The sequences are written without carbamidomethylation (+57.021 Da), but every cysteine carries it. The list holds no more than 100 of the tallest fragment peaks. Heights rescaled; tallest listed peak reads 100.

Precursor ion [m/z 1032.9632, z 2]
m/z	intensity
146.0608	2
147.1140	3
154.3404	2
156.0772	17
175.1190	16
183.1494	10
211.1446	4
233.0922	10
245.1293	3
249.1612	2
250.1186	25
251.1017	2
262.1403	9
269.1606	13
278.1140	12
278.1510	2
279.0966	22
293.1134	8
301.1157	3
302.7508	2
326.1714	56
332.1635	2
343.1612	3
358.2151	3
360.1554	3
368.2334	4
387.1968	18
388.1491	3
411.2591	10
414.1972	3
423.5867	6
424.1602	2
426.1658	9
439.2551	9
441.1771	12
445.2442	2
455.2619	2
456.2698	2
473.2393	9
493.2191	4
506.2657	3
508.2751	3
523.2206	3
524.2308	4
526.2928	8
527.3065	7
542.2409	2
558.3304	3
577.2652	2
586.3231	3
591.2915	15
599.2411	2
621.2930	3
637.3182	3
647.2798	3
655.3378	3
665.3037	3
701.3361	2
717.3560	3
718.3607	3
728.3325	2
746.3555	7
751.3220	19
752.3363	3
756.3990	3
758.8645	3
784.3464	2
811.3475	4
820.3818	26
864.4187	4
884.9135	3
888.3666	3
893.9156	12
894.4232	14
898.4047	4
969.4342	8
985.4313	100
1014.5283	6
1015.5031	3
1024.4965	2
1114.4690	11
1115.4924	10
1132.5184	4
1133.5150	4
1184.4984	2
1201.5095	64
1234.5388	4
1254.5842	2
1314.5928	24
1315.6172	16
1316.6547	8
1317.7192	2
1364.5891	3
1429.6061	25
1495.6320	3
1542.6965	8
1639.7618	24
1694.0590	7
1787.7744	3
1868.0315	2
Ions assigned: 175.1190 (y1 +R); 387.1968 (y3 +PD); 591.2915 (y5 +GF); 888.3666 (y7 +HC); 985.4313 (y8 +P); 493.2191 (y8^2); 1114.4690 (y9 +E); 1201.5095 (y10 +S); 1429.6061 (y12 +DI); 1542.6965 (y13 +L); 1639.7618 (y14 +P); 820.3818 (y14^2); 893.9156 (y15^2 +F); 279.0966 (b2 +YD); 426.1658 (b3 +F); 523.2206 (b4 +P); 751.3220 (b6 +LD); 864.4187 (b7 +I); 1314.5928 (b11); 1184.4984 (y10-NH3); 884.9135 (y15-H2O^2); 251.1017 (a2); 183.1494 (PL-CO internal); 211.1446 (PL internal); 245.1293 (FP internal); 326.1714 (PLD internal); 358.2151 (FPL internal); 360.1554 (DFP internal); 439.2551 (PLDI internal); 473.2393 (DFPL internal); 599.2411 (PHCGF internal); 894.4232 (y15^2 iso1)
Potential peptides:
1. YDFPLDISEPHCGFPDR [very high]
Share of listed intensity explained: 61%; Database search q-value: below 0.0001; Neutral mass: 2063.912 Da

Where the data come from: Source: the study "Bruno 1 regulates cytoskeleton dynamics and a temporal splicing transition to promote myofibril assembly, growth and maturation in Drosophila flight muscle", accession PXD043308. The biological material was derived from Drosophila melanogaster. Sample details: material: flight muscle. Digest: trypsin. The measurements used Q Exactive HF as the mass spectrometer and HCD for fragmentation.